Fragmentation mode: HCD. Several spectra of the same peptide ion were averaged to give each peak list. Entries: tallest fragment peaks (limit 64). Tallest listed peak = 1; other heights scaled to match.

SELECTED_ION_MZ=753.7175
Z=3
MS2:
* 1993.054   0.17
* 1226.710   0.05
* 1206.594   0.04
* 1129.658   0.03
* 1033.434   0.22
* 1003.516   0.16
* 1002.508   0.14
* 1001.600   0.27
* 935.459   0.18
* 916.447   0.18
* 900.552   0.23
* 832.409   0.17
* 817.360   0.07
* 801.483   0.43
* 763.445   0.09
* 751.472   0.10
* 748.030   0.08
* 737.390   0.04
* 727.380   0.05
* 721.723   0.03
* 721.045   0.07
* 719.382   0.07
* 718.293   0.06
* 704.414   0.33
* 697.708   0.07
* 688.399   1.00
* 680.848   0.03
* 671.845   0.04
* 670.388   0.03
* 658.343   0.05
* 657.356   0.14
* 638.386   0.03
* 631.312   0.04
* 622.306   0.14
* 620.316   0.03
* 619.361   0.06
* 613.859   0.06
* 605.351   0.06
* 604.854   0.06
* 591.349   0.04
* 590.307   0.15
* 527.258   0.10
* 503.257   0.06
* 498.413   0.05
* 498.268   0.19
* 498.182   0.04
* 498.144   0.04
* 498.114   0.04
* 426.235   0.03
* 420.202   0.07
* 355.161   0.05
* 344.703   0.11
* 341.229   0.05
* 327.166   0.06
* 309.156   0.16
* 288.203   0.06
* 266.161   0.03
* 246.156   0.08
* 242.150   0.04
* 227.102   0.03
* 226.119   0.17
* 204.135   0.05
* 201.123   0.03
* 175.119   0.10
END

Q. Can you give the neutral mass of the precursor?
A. The m/z less the proton mass (1.00728), all multiplied by 3, is 2258.131 Da.

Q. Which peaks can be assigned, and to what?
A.
175.119 y_1 +R
288.203 y_2 +L
591.349 y_5 +TTT
688.399 y_6 +P
344.703 y_6(2+)
801.483 y_7 +L
900.552 y_8 +V
1001.600 y_9 +T
1129.658 y_10 +Q
1226.710 y_11 +P
613.859 y_11(2+)
266.161 b_2 +KH
718.293 b_6
817.360 b_7 +V
1033.434 b_9 +TD
670.388 y_6-18
604.854 y_11-18(2+)
605.351 y_11-17(2+)
620.316 b_6-98
719.382 b_7-98
935.459 b_9-98
631.312 b_12-98(2+)
680.848 b_13-98(2+)
737.390 b_14-98(2+)
201.123 int VT
226.119 int PQ
309.156 int PQT-18
327.166 int PQT
426.235 int PQTV

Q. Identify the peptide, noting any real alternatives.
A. KHES[+79.9663]GVVTDPQTVLPTTTLR
ID confidence: very strong